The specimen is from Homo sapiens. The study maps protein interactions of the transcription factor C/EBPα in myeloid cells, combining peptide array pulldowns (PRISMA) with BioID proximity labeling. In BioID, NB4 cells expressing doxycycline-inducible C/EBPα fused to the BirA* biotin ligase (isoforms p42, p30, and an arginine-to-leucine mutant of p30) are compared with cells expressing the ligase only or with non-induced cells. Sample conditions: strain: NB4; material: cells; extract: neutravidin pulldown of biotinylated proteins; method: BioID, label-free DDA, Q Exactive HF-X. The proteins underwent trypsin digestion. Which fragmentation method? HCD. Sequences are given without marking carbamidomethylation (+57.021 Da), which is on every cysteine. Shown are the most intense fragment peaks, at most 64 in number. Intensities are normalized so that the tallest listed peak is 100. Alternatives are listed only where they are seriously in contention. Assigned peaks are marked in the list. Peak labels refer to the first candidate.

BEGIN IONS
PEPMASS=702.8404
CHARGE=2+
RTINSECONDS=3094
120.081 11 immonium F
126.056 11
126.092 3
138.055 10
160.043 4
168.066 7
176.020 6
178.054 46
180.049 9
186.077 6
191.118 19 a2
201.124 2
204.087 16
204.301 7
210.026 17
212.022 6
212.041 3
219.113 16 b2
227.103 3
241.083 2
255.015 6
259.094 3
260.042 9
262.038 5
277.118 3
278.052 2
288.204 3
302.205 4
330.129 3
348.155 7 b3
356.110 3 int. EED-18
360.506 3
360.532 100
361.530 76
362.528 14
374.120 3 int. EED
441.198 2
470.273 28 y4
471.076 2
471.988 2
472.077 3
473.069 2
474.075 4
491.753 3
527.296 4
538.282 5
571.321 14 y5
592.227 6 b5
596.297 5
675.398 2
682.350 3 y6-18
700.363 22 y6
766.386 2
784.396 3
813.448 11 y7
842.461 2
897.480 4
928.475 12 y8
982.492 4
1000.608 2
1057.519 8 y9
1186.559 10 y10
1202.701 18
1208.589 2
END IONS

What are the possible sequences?
  AFEEDIETPPTR (99%)

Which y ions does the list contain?
y4, y5, y6, y7, y8, y9 and y10.